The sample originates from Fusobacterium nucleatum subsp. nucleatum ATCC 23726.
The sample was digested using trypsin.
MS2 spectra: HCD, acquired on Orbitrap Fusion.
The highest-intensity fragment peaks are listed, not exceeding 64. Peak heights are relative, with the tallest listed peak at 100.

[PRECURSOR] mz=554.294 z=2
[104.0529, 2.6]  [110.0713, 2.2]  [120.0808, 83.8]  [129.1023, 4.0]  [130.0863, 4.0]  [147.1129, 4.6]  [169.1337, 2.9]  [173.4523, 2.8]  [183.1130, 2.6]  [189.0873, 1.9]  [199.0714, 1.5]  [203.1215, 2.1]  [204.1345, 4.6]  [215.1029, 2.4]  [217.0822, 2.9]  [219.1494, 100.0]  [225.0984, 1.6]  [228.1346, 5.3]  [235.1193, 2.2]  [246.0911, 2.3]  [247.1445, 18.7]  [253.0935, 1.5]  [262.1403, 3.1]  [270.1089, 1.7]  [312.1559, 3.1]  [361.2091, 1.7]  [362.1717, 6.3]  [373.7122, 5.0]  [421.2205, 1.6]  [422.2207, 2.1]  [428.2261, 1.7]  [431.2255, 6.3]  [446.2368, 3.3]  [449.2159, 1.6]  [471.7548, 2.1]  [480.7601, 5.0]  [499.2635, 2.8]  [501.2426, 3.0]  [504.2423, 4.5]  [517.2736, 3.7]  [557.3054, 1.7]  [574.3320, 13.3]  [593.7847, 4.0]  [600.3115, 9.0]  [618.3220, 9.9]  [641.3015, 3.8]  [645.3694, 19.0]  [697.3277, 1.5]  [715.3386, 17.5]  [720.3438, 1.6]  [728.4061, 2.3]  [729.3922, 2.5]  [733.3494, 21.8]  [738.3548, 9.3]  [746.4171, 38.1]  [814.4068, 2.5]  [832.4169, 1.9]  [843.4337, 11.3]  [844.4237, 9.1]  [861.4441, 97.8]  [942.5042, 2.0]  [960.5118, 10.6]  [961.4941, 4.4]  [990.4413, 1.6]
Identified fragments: 120.0808 imm. F; 129.1023 y1-H2O+; 130.0863 y1-NH3+; 147.1129 y1+; 189.0873 internal DT-CO; 199.0714 internal DT-H2O; 215.1029 internal VD; 217.0822 internal DT; 219.1494 a2+; 247.1445 b2+; 262.1403 y2+; 361.2091 y3+; 362.1717 b3+; 373.7122 y7++; 422.2207 y8-H2O++; 428.2261 internal GRVD; 431.2255 y8++; 471.7548 y9-H2O++; 480.7601 y9++; 557.3054 y5-NH3+; 574.3320 y5+; 645.3694 y6+; 728.4061 y7-H2O+; 729.3922 y7-NH3+; 746.4171 y7+; 843.4337 y8-H2O+; 844.4237 y8-NH3+; 861.4441 y8+; 942.5042 y9-H2O+; 960.5118 y9+
Interpretation: FVDTAGRVDK
How sure: 0.99
Mods: none
Chemical formula: C48H78N14O16
Calculated monoisotopic mass: 1106.5720 Da
Matched intensity: 76%
Cleavages seen: 8 of 9
Protein match: Large ribosomal subunit protein bL31 (rpmE, Q8RG36)
Protein's organism: Fusobacterium nucleatum
Residues whose order the peaks leave open: G6-R7
Apparently also in the isolation window: GAVMNPVDHPHGGGEGK, 3+, precursor 553.59. Ions: 204.1345 y2+; 228.1346 b3+; 504.2423 y6+; 641.3015 y7+; 738.3548 y8+; 990.4413 y10+